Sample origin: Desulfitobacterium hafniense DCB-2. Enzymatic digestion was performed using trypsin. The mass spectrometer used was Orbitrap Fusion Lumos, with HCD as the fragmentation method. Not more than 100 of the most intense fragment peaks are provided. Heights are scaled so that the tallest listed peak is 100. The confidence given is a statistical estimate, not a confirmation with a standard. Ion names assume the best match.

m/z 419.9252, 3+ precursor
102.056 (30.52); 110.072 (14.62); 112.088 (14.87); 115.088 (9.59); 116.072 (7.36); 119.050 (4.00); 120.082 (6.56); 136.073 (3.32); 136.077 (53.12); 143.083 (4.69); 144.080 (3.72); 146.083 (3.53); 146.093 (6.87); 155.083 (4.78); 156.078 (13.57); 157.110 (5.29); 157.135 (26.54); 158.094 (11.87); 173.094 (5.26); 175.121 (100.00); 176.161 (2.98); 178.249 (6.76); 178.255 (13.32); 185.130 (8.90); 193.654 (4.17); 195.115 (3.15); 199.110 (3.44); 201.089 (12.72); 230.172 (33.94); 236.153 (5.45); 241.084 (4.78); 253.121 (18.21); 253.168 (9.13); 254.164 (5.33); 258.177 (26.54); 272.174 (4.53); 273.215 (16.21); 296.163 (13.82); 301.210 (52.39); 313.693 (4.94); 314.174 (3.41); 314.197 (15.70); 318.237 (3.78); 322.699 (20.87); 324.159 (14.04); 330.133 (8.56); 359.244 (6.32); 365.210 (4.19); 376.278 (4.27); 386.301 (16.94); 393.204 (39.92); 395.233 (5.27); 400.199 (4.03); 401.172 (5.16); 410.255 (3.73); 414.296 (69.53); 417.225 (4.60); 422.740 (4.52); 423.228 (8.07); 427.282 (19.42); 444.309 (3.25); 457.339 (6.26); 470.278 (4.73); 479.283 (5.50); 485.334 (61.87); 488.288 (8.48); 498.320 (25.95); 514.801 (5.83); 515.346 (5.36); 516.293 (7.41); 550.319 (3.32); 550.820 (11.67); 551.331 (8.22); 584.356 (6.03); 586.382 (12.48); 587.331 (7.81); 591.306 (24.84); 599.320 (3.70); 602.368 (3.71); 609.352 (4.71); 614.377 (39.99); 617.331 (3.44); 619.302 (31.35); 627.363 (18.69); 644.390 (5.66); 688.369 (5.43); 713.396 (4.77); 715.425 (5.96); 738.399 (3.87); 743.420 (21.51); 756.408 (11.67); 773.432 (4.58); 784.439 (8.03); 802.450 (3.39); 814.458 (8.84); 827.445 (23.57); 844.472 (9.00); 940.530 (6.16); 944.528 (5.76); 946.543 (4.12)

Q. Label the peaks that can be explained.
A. y1 175.121, y3 444.309, y4 515.346, y4 2+ 258.177, y5 644.390, y5 2+ 322.699, y6 773.432, y7 844.472, y7 2+ 422.740, y8 2+ 479.283, b1 301.210, b2 414.296, b3 485.334, b4 614.377, b5 743.420, b6 814.458, y1-H2O 157.110, y1-NH3 158.094, y2-NH3 314.197, y3-NH3 427.282, y4-NH3 498.320, y5-NH3 627.363, y5-H2O 2+ 313.693, y6-NH3 756.408, y7-NH3 827.445, y8-NH3 940.530, y8-H2O 2+ 470.278, a1 273.215, a2 386.301, a3 457.339, a4 586.382, a5 715.425, internal IA-CO 157.135, internal AE-CO 173.094, internal IA 185.130, internal AE 201.089, internal IAE-H2O 296.163, internal IAE 314.174, internal AEE 330.133, internal AEEA 401.172, E immonium 102.056, R-NH3 immonium 112.088, whole tag 230.172

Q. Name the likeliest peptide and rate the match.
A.
- (+229.16)-AIAEEAIRR (0.99)

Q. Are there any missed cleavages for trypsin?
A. 1 altogether: after R8.

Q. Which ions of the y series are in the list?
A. y1, y3, y4, y5, y6, y7 and y8.